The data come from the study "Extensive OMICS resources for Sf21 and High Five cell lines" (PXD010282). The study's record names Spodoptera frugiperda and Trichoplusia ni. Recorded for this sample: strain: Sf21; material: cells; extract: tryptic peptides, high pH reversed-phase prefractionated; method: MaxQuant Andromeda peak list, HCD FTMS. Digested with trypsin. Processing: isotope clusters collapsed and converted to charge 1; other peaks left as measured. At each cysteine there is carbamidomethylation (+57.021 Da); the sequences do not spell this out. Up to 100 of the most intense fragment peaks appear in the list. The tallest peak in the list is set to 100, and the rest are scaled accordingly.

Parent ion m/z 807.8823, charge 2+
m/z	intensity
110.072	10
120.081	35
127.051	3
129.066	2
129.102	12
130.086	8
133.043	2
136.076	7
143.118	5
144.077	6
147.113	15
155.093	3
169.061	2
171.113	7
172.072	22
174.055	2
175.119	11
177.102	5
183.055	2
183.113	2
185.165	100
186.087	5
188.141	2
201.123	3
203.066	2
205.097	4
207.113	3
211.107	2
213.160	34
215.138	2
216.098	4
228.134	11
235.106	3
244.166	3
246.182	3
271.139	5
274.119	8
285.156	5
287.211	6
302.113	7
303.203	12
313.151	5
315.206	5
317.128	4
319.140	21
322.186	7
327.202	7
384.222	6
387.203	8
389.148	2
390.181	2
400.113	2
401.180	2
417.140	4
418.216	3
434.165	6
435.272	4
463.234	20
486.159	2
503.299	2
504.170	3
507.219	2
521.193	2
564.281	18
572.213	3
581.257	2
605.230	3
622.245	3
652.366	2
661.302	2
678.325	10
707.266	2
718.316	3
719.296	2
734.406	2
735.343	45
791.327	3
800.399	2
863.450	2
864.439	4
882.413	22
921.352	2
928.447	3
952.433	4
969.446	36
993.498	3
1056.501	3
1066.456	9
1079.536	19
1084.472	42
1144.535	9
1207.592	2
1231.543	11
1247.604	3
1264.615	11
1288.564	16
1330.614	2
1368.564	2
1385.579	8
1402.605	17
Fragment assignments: 147.113: y1; 246.182: y2; 303.203: y3; 463.234: y4; 564.281: y5; 678.325: y6; 735.343: y7; 882.413: y8; 969.446: y9; 1084.472: y10; 1231.543: y11; 1288.564: y12; 1402.605: y13; 213.160: b2; 327.202: b3; 384.222: b4; 129.102: y1-18; 130.086: y1-17; 661.302: y6-17; 718.316: y7-17; 1066.456: y10-18; 1385.579: y13-17; 185.165: a2; 144.077: NG-28 internal; 172.072: NG internal; 177.102: GF-28 internal; 203.066: DS internal; 205.097: GF internal; 207.113: SF-28 internal; 216.098: NT internal; 228.134: IN internal; 235.106: SF internal; 285.156: ING internal; 317.128: CGV internal; 319.140: NGF internal; 434.165: NGFD internal; 120.081: Imm-F; 133.043: Imm-C(cam)
Proposed peptide: VINGFDSFGNTCGVK
Est. probability: 0.99
Lower-ranked matches: -
Error: -0.5 ppm
Matched intensity: 71%
Bond coverage: 13 of 14
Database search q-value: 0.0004
Measured neutral mass: 1613.750 Da
Order taken from the database: V1-I2